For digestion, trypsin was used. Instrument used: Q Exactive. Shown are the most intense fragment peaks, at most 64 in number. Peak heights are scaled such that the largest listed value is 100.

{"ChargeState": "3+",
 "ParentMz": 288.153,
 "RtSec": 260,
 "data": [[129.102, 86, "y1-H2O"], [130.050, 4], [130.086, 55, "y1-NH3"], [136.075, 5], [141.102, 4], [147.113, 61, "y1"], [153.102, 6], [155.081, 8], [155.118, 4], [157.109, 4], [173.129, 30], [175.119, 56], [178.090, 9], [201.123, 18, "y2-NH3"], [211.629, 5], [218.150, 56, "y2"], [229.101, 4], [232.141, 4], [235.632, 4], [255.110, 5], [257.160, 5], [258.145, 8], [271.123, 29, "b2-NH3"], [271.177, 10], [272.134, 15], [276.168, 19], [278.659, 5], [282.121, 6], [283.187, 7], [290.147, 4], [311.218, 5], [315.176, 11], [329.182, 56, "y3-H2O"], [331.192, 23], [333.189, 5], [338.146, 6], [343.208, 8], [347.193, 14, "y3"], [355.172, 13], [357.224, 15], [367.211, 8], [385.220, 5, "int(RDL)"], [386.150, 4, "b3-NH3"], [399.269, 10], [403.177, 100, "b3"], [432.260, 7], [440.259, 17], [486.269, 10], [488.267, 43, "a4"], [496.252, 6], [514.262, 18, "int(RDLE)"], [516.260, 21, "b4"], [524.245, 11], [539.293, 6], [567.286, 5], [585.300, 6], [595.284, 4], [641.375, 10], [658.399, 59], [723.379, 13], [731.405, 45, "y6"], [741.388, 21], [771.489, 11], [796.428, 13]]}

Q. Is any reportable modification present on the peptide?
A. None to report.

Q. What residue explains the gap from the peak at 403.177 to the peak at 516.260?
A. Measured gap 113.083 versus residue mass 113.084: a match to leucine or isoleucine (L/I).

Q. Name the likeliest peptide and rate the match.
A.
1. MRDLEAK: very high

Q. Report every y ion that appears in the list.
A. y1, y2, y3 and y6.